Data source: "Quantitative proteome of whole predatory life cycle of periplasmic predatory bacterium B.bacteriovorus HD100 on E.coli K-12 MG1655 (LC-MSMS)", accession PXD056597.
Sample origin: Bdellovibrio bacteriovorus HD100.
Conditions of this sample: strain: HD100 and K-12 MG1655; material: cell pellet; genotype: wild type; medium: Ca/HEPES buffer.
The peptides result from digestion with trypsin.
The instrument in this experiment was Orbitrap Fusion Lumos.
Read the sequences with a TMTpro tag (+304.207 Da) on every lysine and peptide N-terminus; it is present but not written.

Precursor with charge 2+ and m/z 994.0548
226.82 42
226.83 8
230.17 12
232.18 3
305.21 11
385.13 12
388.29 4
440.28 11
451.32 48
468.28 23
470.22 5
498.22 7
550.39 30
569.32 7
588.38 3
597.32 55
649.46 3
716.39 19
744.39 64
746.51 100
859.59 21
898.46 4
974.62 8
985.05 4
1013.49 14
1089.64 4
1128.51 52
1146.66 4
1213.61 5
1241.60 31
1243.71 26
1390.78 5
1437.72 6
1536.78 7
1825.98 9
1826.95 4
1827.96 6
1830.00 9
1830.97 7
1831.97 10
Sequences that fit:
* YEFPGDDIPVVK [almost certain, 99%]
PTMs: only the fixed ones | Formula: C81[13C]14H145N15[15N]4O26 | Calculated monoisotopic mass: 1986.0959 Da | Precursor error: -0.4 ppm | Share of listed intensity explained: 83% | Bond coverage: 11 of 11 | From protein: Elongation factor Tu (tuf, Q6MJ00) | Residues: 161-172 | Species: Bdellovibrio bacteriovorus | Order taken from the database: none
Fragment assignments: {"305.21": "whole tag", "385.13": "int PGDD", "440.28": "a1", "451.32": "y1", "468.28": "b1", "498.22": "int PGDDI", "550.39": "y2", "569.32": "a2", "597.32": "b2", "649.46": "y3", "716.39": "a3", "744.39": "b3", "746.51": "y4", "859.59": "y5", "898.46": "b5", "974.62": "y6", "985.05": "precursor-H2O++", "1013.49": "b6", "1089.64": "y7", "1128.51": "b7", "1146.66": "y8", "1213.61": "a8", "1241.60": "b8", "1243.71": "y9", "1390.78": "y10", "1437.72": "b10", "1536.78": "b11"}